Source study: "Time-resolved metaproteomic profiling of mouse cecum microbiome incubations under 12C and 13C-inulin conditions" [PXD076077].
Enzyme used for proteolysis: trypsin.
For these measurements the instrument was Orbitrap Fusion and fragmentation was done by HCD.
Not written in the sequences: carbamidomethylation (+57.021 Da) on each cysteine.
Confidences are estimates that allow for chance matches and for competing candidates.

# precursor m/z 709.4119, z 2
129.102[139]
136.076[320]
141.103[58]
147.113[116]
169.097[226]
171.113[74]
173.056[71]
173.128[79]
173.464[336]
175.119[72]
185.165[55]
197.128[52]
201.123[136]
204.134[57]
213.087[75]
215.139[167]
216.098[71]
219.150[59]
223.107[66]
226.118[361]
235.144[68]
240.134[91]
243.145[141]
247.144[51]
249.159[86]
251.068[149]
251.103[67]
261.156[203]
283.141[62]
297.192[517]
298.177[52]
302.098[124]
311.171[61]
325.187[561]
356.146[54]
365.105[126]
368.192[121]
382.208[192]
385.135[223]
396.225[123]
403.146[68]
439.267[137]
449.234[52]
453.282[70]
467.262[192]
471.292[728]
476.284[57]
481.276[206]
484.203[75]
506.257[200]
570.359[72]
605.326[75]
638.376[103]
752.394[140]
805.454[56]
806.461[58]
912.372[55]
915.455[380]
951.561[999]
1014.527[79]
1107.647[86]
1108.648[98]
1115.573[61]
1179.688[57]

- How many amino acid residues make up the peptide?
  15 residues in total.

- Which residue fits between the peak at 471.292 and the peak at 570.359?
  That is a gap of 99.067, so it matches valine (V) (residue mass 99.068).

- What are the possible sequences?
  AAPAGVPANVVPINK - very high, 99%

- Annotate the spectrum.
  147.11 y1; 261.16 y2; 471.29 y4; 570.36 y5; 951.56 y9; 476.28 y9 2+; 1107.65 y11; 638.38 y13 2+; 240.13 b3; 311.17 b4; 368.19 b5; 467.26 b6; 129.10 y1-H2O; 243.15 y2-H2O; 453.28 y4-H2O; 439.27 a6; 226.12 internal-PAG; 283.14 internal-PAN; 325.19 internal-PIN; 382.21 internal-VPAN; 481.28 internal-PANVV; 1108.65 y11 isotope

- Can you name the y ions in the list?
  y1, y2, y4, y5, y9, y11 and y13.

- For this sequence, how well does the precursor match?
  Using the theoretical m/z of 709.4117, one obtains an error of +0.2 ppm.

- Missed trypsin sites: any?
  No missed cleavages.

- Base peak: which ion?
  At m/z 951.561: y9, corresponding to the last 9 residues (PANVVPINK), charge 1+.